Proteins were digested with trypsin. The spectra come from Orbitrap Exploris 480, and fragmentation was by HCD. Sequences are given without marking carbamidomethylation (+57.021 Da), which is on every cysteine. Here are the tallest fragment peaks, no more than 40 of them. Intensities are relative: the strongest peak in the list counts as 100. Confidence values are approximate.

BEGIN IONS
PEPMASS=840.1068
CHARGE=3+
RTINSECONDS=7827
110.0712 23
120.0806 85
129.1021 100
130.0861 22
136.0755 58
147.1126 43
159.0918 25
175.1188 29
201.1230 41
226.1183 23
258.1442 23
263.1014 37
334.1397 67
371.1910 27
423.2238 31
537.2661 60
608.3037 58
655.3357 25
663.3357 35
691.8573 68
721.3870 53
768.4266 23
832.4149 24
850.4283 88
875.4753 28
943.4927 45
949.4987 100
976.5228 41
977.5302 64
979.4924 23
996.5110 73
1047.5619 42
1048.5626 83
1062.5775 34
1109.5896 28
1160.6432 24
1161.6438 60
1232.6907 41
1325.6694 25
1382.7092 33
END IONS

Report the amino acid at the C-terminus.
Lysine, written K.

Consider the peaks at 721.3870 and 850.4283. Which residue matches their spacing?
Difference 129.0413, in line with glutamate (E) (residue mass 129.0426).

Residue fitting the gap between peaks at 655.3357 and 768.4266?
Gap: 113.0909 | Match: leucine or isoleucine (L/I) | Residue mass: 113.0841

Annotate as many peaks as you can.
120.0806 [imm(F)]; 129.1021 [y1-H2O+]; 130.0861 [y1-NH3+]; 147.1126 [y1+]; 226.1183 [PQ internal]; 258.1442 [y2-H2O+]; 423.2238 [y3+]; 537.2661 [y4+]; 608.3037 [y5+]; 655.3357 [b6+]; 663.3357 [b13++]; 721.3870 [y6+]; 768.4266 [b7+]; 832.4149 [y7-H2O+]; 850.4283 [y7+]; 949.4987 [y8+]; 979.4924 [b10-NH3+]; 996.5110 [b10+]; 1062.5775 [y9+]; 1109.5896 [b11+]; 1325.6694 [b13+]

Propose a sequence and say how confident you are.
KAPQETLNGGITDMLVELANFEK [highly likely]